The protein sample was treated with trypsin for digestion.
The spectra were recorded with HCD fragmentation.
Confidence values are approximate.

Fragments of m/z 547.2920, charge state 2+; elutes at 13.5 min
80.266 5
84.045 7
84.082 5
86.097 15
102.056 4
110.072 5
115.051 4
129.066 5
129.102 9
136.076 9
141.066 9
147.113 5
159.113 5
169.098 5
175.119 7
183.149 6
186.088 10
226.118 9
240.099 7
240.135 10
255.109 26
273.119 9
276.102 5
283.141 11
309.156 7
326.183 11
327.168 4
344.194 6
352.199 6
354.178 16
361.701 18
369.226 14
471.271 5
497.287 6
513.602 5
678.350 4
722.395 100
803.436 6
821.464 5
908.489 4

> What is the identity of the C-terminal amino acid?
Arginine (R)

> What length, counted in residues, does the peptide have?
Number of residues: 11.

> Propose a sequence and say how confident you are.
- GGASVPQQPPR (0.99)

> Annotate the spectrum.
175.119: y(1)
369.226: y(3)
497.287: y(4)
722.395: y(6)
361.701: y(6)^2
821.464: y(7)
908.489: y(8)
115.051: b(2)
186.088: b(3)
273.119: b(4)
352.199: y(3)-17
255.109: b(4)-18
354.178: b(5)-18
129.066: internal GA
226.118: internal PQ
84.045: imm. Q-17

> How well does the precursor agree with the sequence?
Calculated m/z: 547.2911; error: +1.7 ppm.

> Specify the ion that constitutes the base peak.
m/z 722.395 corresponds to y(6), i.e. the last 6 residues (PQQPPR), charge 1+.

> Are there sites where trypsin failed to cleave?
There are none.